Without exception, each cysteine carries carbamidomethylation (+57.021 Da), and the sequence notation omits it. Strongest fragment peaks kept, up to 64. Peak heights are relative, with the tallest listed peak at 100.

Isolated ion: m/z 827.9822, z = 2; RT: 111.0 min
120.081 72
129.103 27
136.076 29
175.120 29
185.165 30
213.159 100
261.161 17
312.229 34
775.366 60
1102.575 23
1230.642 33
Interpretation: VLVLQTLLWADEVR
P(correct): 90%
Modifications: none
Mass error: +2.7 ppm
Precursor neutral mass: 1653.950 Da
Order taken from the database: V1-L2, T6-L8, W9-V13
Fragment assignments: {"y1": 175.120, "a2": 185.165, "b2": 213.159, "b3": 312.229, "y6": 775.366, "y9": 1102.575, "y10": 1230.642}

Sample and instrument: The sample comes from Microbacterium sp. Sample conditions: strain: HG3. Proteolytic enzyme: trypsin. Data acquired on Q Exactive HF.